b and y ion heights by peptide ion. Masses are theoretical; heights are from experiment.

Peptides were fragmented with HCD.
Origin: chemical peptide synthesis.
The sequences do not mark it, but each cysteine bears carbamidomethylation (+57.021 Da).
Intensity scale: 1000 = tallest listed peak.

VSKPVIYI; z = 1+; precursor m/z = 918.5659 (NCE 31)
295.165 (260) <y2>
315.203 (270) <b3>
408.249 (220) <y3>
412.255 (270) <b4>
507.318 (100) <y4>
511.324 (480) <b5>
604.370 (1000) <y5>
624.408 (590) <b6>
732.465 (220) <y6>
787.471 (410) <b7>

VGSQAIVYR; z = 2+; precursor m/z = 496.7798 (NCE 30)
157.097 (220) <b2>
175.119 (170) <y1>
244.129 (60) <b3>
338.182 (250) <y2>
372.188 (40) <b4>
375.219 (20) <y6^2>
418.735 (20) <y7^2>
437.251 (510) <y3>
443.225 (60) <b5>
550.335 (660) <y4>
556.309 (20) <b6>
621.372 (1000) <y5>
749.430 (200) <y6>
818.441 (20) <b8>
836.462 (240) <y7>
893.484 (610) <y8>

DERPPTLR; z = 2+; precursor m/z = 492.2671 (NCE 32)
175.119 (150) <y1>
245.077 (50) <b2>
288.203 (10) <y2>
292.182 (90) <y5^2>
370.232 (170) <y6^2>
401.178 (140) <b3>
434.754 (1000) <y7^2>
486.303 (40) <y4>
498.231 (10) <b4>
583.356 (410) <y5>
696.331 (50) <b6>
809.415 (50) <b7>

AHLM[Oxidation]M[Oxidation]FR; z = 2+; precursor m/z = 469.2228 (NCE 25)
175.119 (10) <y1>
209.103 (310) <b2>
322.187 (80) <y2>
433.704 (200) <y6^2>
469.223 (1000) <y3>
616.258 (80) <y4>
729.342 (230) <y5>

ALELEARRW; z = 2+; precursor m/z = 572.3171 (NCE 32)
185.128 (826) <b2>
205.097 (141) <y1>
294.672 (522) <y4^2>
314.171 (533) <b3>
359.193 (76) <y5^2>
361.198 (196) <y2>
415.735 (1000) <y6^2>
427.255 (109) <b4>
470.272 (435) <b8^2>
480.257 (207) <y7^2>
536.799 (217) <y8^2>
588.336 (109) <y4>
783.436 (163) <b7>
959.506 (109) <y7>

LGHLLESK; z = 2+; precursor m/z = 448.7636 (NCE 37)
147.113 (290) <y1>
171.113 (60) <b2>
234.145 (830) <y2>
308.172 (1000) <b3>
363.187 (150) <y3>
363.711 (230) <y6^2>
392.222 (140) <y7^2>
421.256 (280) <b4>
476.271 (290) <y4>
534.340 (80) <b5>
589.356 (380) <y5>
663.382 (20) <b6>
726.414 (40) <y6>
783.436 (80) <y7>

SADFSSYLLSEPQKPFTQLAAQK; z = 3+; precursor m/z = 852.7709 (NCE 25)
159.076 (270) <b2>
274.103 (580) <b3>
275.171 (20) <y2>
346.208 (30) <y3>
417.246 (30) <y4>
421.172 (130) <b4>
502.282 (40) <y9^2>
508.204 (130) <b5>
530.330 (10) <y5>
566.330 (50) <y10^2>
595.236 (40) <b6>
658.388 (10) <y6>
678.885 (380) <y12^2>
743.407 (150) <y13^2>
758.299 (50) <b7>
759.436 (20) <y7>
786.923 (550) <y14^2>
843.465 (520) <y15^2>
871.383 (80) <b8>
900.007 (570) <y16^2>
906.504 (10) <y8>
981.538 (430) <y17^2>
984.467 (60) <b9>
1003.557 (240) <y9>
1025.054 (620) <y18^2>
1068.570 (1000) <y19^2>
1071.499 (20) <b10>
1131.652 (20) <y10>
1142.105 (310) <y20^2>
1199.618 (540) <y21^2>
1356.763 (60) <y12>
1572.838 (10) <y14>

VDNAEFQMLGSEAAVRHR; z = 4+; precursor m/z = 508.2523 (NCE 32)
175.119 (110) <y1>
215.103 (30) <b2>
312.178 (30) <y2>
329.146 (30) <b3>
355.214 (60) <y6^2>
365.872 (10) <y10^3>
400.183 (40) <b4>
419.736 (20) <y7^2>
463.252 (90) <y8^2>
491.762 (1000) <y9^2>
529.225 (90) <b5>
548.305 (470) <y10^2>
613.825 (300) <y11^2>
676.294 (20) <b6>
677.854 (40) <y12^2>
751.388 (20) <y13^2>
804.352 (30) <b7>
815.910 (10) <y14^2>
935.393 (20) <b8>

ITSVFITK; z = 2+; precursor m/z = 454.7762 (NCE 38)
147.113 (520) <y1>
215.139 (370) <b2>
248.160 (1000) <y2>
361.245 (410) <y3>
401.239 (20) <b4>
508.313 (400) <y4>
548.308 (60) <b5>
607.381 (90) <y5>
694.413 (240) <y6>
795.461 (180) <y7>

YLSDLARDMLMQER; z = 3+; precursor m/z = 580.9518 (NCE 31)
175.119 (30) <y1>
277.155 (60) <b2>
432.220 (20) <y3>
563.261 (30) <y4>
575.279 (40) <y9^2>
631.821 (160) <y10^2>
676.345 (20) <y5>
689.334 (70) <y11^2>
732.850 (1000) <y12^2>
789.392 (200) <y13^2>
807.385 (20) <y6>

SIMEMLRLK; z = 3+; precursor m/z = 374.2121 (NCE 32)
147.113 (120) <y1>
201.123 (150) <b2>
260.197 (70) <y2>
330.715 (70) <y5^2>
395.236 (30) <y6^2>
416.298 (170) <y3>
460.756 (90) <y7^2>
529.382 (380) <y4>
660.423 (1000) <y5>
789.465 (790) <y6>
920.506 (50) <y7>

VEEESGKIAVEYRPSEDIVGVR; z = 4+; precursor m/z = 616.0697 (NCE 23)
229.118 (275) <b2>
331.209 (75) <y3>
358.161 (25) <b3>
430.277 (75) <y4>
472.240 (50) <b9^2>
630.014 (50) <y17^3>
645.844 (100) <y11^2>
659.025 (100) <y18^3>
702.039 (150) <y19^3>
710.365 (125) <y12^2>
745.053 (1000) <y20^3>
759.352 (25) <b7>
759.899 (125) <y13^2>
788.068 (350) <y21^3>
795.418 (75) <y14^2>
943.473 (25) <b9>
959.955 (75) <b17^2>
1016.497 (25) <b18^2>

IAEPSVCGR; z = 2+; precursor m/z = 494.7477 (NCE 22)
185.128 (500) <b2>
232.140 (60) <y2>
289.639 (40) <y5^2>
314.171 (430) <b3>
338.166 (480) <y6^2>
392.171 (150) <y3>
402.687 (240) <y7^2>
438.206 (20) <y8^2>
491.239 (30) <y4>
578.271 (60) <y5>
675.324 (1000) <y6>
804.367 (200) <y7>
875.404 (100) <y8>

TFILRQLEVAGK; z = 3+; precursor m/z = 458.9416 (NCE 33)
147.113 (128) <y1>
204.134 (326) <y2>
249.123 (209) <b2>
275.171 (244) <y3>
362.207 (12) <b3>
374.240 (116) <y4>
450.767 (70) <y8^2>
503.282 (47) <y5>
507.309 (372) <y9^2>
563.851 (1000) <y10^2>
616.366 (23) <y6>
637.385 (198) <y11^2>
744.425 (12) <y7>
759.451 (12) <b6>
900.526 (58) <y8>
1001.578 (12) <b8>